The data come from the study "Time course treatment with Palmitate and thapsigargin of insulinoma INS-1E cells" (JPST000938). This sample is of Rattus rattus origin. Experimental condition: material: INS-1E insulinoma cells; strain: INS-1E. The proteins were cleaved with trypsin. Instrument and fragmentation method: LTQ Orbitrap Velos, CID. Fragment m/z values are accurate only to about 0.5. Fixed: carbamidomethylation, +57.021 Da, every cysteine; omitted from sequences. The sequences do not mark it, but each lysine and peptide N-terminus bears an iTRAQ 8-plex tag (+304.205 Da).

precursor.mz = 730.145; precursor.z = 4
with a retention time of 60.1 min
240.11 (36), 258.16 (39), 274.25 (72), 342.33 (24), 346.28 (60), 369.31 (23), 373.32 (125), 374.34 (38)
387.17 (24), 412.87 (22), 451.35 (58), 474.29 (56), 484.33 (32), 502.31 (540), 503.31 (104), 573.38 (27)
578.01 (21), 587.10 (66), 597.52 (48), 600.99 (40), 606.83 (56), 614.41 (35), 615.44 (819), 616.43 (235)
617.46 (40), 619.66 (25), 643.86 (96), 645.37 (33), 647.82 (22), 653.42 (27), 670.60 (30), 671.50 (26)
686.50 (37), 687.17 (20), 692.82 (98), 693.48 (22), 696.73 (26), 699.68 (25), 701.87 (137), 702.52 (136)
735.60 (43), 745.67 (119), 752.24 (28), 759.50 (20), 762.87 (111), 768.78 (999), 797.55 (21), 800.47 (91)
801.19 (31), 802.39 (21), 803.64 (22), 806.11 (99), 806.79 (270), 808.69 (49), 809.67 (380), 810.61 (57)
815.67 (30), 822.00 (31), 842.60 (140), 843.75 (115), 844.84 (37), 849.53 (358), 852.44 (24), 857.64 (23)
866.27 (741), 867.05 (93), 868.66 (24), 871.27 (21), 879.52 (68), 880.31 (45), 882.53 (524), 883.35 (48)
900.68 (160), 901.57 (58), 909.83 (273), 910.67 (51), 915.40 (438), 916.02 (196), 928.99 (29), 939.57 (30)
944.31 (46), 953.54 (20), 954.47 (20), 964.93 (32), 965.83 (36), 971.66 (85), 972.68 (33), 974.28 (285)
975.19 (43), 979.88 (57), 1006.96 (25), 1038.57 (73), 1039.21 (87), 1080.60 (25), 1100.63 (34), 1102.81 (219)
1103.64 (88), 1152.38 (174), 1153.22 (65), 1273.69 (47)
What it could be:
- IESYAAVNHISQLSEEQVLEVVR: 0.99
Formula: C121[13C]7H209N34[15N]O42
Theoretical neutral mass: 2916.5500 Da
Bonds covered: 14 of 22
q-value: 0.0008
Protein match: RCG57700, isoform CRA_a (Armh3, A6JHK3)
Order taken from the database: I1-Y4, V7-S11, V22-R23
Explained peaks: y(2) = 274.25, y(3) = 373.32, y(4) = 502.31, y(5) = 615.44, y(7) = 842.60, y(8) = 971.66, y(9) = 1100.63, b(4) = 797.55, b(5) = 868.66, b(6) = 939.57, b(11)²⁺ = 745.67, b(12)²⁺ = 809.67, b(13)²⁺ = 866.27, b(14)²⁺ = 909.83, b(15)²⁺ = 974.28, b(17)²⁺ = 1102.81, b(18)²⁺ = 1152.38, y(4)-H2O = 484.33, y(14)-H2O²⁺ = 806.11, b(12)-H2O²⁺ = 800.47, b(14)-H2O²⁺ = 900.68, b(10)²⁺ or y(19)-H2O³⁺ = 701.87, y(3) M+1 = 374.34, y(4) M+1 = 503.31, y(8) M+1 = 972.68